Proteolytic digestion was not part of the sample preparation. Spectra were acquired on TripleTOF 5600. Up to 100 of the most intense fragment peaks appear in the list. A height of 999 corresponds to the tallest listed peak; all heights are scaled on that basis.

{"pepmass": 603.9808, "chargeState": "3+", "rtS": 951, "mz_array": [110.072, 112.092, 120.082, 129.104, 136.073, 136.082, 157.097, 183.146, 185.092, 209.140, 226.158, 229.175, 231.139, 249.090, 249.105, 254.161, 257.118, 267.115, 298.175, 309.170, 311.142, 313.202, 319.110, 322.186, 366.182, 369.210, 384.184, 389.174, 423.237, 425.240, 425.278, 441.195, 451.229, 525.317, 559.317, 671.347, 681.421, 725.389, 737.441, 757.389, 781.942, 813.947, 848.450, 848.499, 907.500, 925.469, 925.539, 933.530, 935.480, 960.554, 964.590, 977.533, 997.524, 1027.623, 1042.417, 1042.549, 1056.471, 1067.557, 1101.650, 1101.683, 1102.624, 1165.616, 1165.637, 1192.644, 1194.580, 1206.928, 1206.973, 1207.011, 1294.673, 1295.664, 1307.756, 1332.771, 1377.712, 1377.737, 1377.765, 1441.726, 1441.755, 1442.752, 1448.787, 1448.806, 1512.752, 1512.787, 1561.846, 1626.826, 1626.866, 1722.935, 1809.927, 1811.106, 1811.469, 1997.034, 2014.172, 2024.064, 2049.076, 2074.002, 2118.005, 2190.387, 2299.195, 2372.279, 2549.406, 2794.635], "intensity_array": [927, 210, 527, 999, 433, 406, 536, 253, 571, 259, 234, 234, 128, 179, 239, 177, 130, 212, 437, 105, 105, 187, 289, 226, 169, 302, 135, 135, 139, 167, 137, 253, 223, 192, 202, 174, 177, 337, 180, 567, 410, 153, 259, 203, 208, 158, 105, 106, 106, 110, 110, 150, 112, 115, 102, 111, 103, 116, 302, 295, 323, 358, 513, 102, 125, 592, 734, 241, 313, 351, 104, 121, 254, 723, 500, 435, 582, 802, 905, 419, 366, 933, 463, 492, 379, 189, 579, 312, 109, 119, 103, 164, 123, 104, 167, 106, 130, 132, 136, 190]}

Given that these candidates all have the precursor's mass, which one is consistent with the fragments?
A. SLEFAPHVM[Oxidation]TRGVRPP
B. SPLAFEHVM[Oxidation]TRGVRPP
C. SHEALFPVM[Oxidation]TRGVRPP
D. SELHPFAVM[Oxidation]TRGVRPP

B, that is, SPLAFEHVM[Oxidation]TRGVRPP.

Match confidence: 98%
Annotated peaks:
immonium H 110.072
immonium F 120.082
a2+ 157.097
b2+ 185.092
b3+ 298.175
internal-RGV 313.202
internal-EHV 366.182
b4+ 369.210
y5+ 525.317
y6+ 681.421
y10+ 1165.616
y11+ 1294.673
y11+ isotope 1295.664
y12-CH4SO+ 1377.737
b13+ 1441.726
y13-CH4SO+ 1448.787
y13+ 1512.787
y14-CH4SO+ 1561.846
y15+ 1722.935
prec+ 1809.927